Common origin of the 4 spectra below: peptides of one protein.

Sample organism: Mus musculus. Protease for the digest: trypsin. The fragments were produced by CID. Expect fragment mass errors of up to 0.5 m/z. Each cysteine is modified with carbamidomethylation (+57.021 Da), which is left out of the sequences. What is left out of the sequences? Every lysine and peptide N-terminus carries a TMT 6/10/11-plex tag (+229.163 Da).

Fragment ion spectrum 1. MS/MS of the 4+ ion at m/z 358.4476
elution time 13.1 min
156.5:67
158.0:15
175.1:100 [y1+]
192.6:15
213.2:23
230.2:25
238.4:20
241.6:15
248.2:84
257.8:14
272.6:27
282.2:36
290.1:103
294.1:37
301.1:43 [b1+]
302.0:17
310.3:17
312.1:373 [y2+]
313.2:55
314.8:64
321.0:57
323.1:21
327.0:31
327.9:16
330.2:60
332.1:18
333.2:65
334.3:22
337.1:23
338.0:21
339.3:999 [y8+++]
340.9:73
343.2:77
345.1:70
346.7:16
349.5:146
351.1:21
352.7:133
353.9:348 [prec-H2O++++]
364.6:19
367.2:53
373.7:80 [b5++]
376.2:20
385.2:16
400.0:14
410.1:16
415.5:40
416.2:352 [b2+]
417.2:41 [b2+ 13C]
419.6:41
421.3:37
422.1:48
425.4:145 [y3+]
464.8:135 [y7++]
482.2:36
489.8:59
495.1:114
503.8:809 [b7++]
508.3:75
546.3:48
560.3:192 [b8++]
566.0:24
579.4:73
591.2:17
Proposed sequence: ADSSRPYLHR [firm, 99%]

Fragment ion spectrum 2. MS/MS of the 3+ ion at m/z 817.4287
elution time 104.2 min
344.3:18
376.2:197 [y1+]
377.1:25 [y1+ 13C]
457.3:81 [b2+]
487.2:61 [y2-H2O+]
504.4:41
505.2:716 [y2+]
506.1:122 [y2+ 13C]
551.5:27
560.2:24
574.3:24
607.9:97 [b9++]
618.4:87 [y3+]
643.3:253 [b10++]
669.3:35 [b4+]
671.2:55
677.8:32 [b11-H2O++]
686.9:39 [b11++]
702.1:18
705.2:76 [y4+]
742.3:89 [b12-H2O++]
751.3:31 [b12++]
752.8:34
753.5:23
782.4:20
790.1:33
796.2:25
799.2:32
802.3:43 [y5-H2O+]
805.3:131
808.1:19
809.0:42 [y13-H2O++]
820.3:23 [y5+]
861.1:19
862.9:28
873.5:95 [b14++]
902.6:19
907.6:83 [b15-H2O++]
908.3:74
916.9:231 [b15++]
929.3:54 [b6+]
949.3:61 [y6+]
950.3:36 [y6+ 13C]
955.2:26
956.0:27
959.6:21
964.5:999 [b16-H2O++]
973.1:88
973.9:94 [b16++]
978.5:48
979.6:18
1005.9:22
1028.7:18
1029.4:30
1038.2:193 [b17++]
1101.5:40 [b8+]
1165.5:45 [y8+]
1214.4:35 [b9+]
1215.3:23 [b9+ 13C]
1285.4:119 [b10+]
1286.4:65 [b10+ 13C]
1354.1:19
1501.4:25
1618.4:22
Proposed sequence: NLPDFLGDLASEEDSIEK [firm, 99%]

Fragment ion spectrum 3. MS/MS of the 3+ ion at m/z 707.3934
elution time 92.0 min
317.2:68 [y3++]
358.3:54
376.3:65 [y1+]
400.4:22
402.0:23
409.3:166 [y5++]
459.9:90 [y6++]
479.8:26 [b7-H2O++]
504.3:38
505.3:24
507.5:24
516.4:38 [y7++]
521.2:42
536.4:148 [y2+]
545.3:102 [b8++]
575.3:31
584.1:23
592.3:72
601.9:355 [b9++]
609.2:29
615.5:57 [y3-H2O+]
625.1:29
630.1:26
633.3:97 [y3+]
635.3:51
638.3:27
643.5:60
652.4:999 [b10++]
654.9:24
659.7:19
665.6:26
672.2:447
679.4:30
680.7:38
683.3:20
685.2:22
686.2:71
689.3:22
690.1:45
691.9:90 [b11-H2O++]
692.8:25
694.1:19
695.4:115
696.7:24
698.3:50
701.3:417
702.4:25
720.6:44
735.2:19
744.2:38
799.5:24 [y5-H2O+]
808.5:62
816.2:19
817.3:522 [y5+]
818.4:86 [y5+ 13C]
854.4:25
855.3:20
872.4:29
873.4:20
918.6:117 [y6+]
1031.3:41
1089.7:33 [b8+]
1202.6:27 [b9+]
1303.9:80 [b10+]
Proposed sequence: QTSLETSILTPSPCK [firm, 99%]

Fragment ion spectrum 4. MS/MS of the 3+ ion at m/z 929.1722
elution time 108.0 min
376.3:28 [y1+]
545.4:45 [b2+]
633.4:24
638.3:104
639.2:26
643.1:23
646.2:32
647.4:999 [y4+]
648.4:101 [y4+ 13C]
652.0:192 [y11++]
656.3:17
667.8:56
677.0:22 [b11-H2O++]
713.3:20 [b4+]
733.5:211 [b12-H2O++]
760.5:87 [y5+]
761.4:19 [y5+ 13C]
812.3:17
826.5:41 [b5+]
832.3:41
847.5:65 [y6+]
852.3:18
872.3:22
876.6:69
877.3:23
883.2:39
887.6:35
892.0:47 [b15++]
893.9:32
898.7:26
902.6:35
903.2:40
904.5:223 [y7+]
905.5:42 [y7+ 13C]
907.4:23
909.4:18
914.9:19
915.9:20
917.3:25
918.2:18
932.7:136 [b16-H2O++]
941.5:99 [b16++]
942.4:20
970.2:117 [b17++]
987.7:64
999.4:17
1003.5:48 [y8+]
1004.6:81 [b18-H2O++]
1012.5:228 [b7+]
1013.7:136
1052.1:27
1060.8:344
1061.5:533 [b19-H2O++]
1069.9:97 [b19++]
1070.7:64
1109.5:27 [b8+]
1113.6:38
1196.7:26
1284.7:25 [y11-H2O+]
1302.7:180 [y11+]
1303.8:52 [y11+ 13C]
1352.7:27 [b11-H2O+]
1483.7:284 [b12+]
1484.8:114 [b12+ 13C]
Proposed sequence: WEPALGEPSSSIPTTVGSLPSSK [firm, 99%]

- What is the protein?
  Hamartin (Tsc1, Q9EP53).

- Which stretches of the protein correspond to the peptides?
  ADSSRPYLHR (425-434), NLPDFLGDLASEEDSIEK (455-472), QTSLETSILTPSPCK (570-584), WEPALGEPSSSIPTTVGSLPSSK (1057-1079).

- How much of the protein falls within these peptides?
  The sequence coverage is 66 of 1161 residues, equal to 6%.